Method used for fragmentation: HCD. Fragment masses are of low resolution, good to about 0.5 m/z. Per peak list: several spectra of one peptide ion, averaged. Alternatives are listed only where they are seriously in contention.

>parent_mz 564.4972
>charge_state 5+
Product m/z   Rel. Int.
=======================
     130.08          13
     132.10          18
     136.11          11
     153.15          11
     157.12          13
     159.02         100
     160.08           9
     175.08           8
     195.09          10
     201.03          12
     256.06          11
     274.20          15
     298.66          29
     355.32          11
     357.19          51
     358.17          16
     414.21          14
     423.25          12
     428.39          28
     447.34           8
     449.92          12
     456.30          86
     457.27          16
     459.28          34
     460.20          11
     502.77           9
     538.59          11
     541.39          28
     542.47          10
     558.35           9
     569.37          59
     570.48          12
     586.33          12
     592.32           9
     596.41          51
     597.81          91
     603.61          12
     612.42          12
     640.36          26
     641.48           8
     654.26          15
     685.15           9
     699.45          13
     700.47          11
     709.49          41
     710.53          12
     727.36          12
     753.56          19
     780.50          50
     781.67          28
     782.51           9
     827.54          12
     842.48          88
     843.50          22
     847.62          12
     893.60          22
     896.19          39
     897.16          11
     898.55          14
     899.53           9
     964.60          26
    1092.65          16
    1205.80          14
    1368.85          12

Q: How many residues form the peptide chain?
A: Length: 25 residues.

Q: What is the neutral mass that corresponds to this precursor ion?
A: First m/z − 1.00728, then × 5: 2817.450 Da.

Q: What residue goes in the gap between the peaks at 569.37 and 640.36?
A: The difference is 70.99, which corresponds to alanine (A), residue mass 71.04.

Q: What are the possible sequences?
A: RAEVIASDWPMGHYLQALALHNLGR
ID confidence: 0.99

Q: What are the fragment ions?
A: 136.11 -> imm. Y, 157.12 -> y(1)-H2O, 159.02 -> imm. W, 175.08 -> y(1), 298.66 -> y(5)++, 355.32 -> y(6)++ or b(7)-H2O++, 357.19 -> b(3), 358.17 -> b(3) isotope, 447.34 -> y(8)++, 456.30 -> b(4), 457.27 -> b(4) isotope, 459.28 -> y(4), 460.20 -> y(4) isotope, 502.77 -> y(13)+++, 541.39 -> a(5), 569.37 -> b(5), 570.48 -> b(5) isotope, 596.41 -> y(5), 597.81 -> y(16)+++, 603.61 -> y(11)++, 612.42 -> a(6), 640.36 -> b(6), 641.48 -> b(6) isotope, 685.15 -> y(12)++, 699.45 -> a(7), 709.49 -> y(6), 710.53 -> y(6) isotope, 727.36 -> b(7) or y(19)+++, 753.56 -> y(13)++, 780.50 -> y(7), 781.67 -> y(7) isotope, 842.48 -> b(8), 843.50 -> b(8) isotope, 847.62 -> y(15)++, 893.60 -> y(8), 896.19 -> y(16)++, 964.60 -> y(9), 1092.65 -> y(10), 1205.80 -> y(11), 1368.85 -> y(12)